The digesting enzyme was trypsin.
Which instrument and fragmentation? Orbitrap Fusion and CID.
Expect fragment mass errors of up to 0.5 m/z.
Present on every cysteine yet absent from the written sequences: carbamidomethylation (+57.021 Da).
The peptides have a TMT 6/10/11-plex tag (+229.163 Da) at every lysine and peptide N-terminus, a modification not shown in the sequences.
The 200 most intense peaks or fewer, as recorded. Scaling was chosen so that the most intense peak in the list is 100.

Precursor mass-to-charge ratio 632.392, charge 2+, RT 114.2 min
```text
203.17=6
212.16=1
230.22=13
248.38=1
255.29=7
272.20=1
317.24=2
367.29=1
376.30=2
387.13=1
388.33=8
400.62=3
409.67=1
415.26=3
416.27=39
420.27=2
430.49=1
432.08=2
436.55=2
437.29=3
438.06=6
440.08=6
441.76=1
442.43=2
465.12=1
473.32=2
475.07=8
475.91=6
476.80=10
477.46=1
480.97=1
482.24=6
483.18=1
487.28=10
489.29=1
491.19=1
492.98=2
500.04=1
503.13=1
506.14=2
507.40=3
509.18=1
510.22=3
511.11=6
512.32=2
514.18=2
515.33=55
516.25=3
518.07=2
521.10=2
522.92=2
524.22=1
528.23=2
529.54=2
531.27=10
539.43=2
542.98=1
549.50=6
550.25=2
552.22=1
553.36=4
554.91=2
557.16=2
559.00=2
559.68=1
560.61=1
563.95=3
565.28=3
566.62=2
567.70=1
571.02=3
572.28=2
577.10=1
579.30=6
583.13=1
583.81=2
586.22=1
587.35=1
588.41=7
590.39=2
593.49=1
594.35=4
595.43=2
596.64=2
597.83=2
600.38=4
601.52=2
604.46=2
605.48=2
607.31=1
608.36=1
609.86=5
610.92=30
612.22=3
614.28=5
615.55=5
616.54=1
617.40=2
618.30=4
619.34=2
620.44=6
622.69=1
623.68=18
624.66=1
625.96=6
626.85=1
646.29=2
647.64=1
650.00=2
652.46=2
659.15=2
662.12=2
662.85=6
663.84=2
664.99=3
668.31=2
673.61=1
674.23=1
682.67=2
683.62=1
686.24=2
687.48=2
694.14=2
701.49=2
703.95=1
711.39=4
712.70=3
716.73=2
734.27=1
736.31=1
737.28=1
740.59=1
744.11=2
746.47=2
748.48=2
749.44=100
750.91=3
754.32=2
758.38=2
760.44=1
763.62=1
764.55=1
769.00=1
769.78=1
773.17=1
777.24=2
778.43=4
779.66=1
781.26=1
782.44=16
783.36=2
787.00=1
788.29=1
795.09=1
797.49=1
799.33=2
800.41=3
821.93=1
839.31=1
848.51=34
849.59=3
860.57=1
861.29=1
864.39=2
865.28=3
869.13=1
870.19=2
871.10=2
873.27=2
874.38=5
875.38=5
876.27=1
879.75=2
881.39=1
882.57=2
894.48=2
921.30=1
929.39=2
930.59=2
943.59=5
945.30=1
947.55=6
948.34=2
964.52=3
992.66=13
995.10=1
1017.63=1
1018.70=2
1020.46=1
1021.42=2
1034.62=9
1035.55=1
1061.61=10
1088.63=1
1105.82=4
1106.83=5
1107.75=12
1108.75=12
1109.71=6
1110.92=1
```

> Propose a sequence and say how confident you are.
WVPVAPLPR [near certain]

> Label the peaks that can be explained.
  482.24 y(4)+
  553.36 y(5)+
  652.46 y(6)+
  749.44 y(7)+
  848.51 y(8)+
  416.27 b(1)+
  515.33 b(2)+
  711.39 b(4)+
  782.44 b(5)+
  992.66 b(7)+
  594.35 b(3)-H2O+
  388.33 a(1)+
  487.28 a(2)+
  1061.61 a(8)+
  623.68 p-H2O++
  483.18 y(4)+ iso1
  516.25 b(2)+ iso1
  595.43 b(3)-H2O+ iso1
  783.36 b(5)+ iso1
  849.59 y(8)+ iso1

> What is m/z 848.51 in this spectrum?
m/z 848.51, ion y(8)+, the last 8 residues (VPVAPLPR), charge 1+.

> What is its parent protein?
Uncharacterized protein (PAPYR_4986, A0ABQ8UMG0), residues 772 to 780.

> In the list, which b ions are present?
b1, b2, b4, b5 and b7.

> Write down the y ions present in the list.
y4, y5, y6, y7 and y8.